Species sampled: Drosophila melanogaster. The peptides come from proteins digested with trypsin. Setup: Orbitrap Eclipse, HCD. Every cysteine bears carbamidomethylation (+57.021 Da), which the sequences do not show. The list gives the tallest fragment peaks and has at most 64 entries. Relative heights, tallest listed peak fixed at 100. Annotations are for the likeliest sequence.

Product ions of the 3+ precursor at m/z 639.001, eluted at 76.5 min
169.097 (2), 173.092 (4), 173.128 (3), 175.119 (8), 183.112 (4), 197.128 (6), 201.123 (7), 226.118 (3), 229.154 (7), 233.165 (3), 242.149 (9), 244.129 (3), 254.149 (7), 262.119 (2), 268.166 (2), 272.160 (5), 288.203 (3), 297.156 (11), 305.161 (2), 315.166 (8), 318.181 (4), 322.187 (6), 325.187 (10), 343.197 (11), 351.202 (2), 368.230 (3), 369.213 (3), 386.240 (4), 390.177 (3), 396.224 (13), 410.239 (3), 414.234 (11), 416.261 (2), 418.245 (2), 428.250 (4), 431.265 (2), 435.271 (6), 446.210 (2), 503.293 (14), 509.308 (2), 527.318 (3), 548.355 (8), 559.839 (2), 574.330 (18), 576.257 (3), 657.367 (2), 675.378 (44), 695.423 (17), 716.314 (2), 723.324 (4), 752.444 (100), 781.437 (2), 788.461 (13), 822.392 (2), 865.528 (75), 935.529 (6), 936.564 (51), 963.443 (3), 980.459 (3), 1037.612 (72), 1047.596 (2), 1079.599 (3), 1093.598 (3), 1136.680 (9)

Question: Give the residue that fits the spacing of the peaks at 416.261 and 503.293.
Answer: The gap amounts to 87.032; the matching residue is serine (S) at residue mass 87.032.

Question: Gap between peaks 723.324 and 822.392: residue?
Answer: Measured gap 99.068 versus residue mass 99.068: a match to valine (V).

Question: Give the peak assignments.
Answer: 675.378 y6; 574.330 y5; 503.293 y4; 788.461 y7; 175.119 y1; 935.529 y8; 723.324 b5; 1093.598 y10; 576.257 b4; 980.459 b8; 963.443 b8-NH3; 390.177 b3; 288.203 y2; 416.261 y3; 262.119 b2; 657.367 y6-H2O; 822.392 b6

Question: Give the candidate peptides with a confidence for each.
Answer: FNQWFVSAFITASQIR - 99%
Apparently also in the isolation window: AAVTAIGFILFR (2+, m/z 639.88): 242.149 b3; 322.187 y2; 343.197 b4; 414.234 b5; 435.271 y3; 527.318 b6; 548.355 y4; 695.423 y5; 752.444 y6; 865.528 y7; 936.564 y8; 1037.612 y9; 1136.680 y10